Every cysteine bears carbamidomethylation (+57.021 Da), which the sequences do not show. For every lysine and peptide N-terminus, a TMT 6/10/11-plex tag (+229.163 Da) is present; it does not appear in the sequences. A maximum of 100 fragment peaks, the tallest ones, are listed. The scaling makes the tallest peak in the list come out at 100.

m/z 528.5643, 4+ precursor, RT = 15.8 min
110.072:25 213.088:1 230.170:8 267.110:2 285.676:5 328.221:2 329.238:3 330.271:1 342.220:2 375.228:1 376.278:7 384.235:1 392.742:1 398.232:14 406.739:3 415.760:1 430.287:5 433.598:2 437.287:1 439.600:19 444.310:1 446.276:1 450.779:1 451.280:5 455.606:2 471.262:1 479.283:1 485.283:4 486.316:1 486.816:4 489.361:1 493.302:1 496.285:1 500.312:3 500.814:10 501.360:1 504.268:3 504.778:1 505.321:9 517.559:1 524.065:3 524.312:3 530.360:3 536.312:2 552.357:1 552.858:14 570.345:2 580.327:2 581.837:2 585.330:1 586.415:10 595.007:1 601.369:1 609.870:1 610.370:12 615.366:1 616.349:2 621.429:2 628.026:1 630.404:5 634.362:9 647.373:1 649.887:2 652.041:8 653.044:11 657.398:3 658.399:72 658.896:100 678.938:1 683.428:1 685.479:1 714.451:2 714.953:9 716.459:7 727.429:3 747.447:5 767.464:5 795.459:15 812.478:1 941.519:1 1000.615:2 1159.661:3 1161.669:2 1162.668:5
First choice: VTVEHPDKLEEK
Match probability: 99%
Chemical formula: C86[13C]12H162N19[15N]3O28 | Precursor error: +1.8 ppm | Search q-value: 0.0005 | Protein: Maltose/maltodextrin-binding periplasmic protein (malE, P0AEX9) | Location: 61-72 | Protein's organism: Escherichia coli | Stretches of unproven order: V3-E4
Peak labels:
110.072 imm(H)
213.088 internal PD
230.170 tag ion
267.110 internal EH
329.238 b_1
376.278 y_1
398.232 b_5++
430.287 b_2
439.600 y_7+++
455.606 b_8+++
485.283 y_8+++
493.302 b_9+++
501.360 a_3
504.268 b_7++
505.321 y_2
524.065 precursor-H2O++++
524.312 precursor-NH3++++
536.312 b_10+++
552.858 y_5++
570.345 internal PDK
595.007 y_11+++
601.369 y_6-H2O++
610.370 y_6++
616.349 y_3-H2O
630.404 a_4
634.362 y_3
649.887 y_7-H2O++
658.399 b_4
658.896 y_7++
683.428 internal PDKL
727.429 y_8++
747.447 y_4
767.464 a_5
795.459 b_5
812.478 internal PDKLE
941.519 internal PDKLEE

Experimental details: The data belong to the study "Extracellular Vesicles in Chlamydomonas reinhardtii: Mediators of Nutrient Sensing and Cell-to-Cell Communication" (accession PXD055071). The analysed material came from Chlamydomonas reinhardtii. Recorded for this sample: material: extracellular vesicles from culture medium. For digestion, trypsin was used. The instrument in this experiment was Orbitrap Fusion; ions were fragmented by HCD.